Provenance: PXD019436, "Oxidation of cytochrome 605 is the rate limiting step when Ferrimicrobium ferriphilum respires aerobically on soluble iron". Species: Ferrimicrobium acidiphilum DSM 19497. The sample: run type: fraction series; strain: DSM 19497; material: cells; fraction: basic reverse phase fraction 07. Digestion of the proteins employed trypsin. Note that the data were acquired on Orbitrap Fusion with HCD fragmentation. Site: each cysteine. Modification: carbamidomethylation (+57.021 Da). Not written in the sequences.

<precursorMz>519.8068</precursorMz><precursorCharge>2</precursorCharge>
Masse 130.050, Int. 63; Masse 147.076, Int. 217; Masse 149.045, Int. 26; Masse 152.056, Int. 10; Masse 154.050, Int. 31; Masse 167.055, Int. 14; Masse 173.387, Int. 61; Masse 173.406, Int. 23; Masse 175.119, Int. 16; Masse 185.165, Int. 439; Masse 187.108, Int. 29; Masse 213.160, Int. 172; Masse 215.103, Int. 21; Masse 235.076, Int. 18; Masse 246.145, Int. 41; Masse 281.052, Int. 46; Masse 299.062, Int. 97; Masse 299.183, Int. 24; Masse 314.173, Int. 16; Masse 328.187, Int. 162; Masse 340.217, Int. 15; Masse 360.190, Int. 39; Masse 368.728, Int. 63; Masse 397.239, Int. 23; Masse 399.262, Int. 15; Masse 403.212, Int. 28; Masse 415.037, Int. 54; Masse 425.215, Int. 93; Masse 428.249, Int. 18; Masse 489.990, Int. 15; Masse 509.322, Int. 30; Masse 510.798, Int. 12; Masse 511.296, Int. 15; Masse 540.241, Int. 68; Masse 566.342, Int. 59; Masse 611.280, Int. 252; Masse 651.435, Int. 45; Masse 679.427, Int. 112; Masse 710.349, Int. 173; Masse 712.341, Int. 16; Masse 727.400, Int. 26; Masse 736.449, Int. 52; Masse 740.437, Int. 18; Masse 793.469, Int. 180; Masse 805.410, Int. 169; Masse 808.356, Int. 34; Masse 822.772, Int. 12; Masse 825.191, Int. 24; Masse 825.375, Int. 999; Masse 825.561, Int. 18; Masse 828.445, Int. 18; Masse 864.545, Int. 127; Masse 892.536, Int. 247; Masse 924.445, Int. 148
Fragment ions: 130.05 [y1-NH3] | 147.08 [y1] | 246.15 [y2] | 299.18 [b3] | 340.22 [b7^2] | 360.19 [y4] | 368.73 [b8^2] | 397.24 [b9^2] | 509.32 [b5] | 510.80 [p-H2O^2] | 511.30 [p-NH3^2] | 566.34 [b6] | 651.44 [a7] | 679.43 [b7] | 736.45 [b8] | 740.44 [y8] | 793.47 [b9] | 864.55 [a10] | 892.54 [b10]
Peptide call: RAAPIGIGGVQ (99%)
Molecular formula: C45H79N15O13
Error: +0.8 ppm
Intensity explained: 29%
Bonds covered: 7 of 10
Source protein: Uncharacterized protein (FEAC_30370, A0A0D8FPM5)
Order taken from the database: R1-A3, P4-I5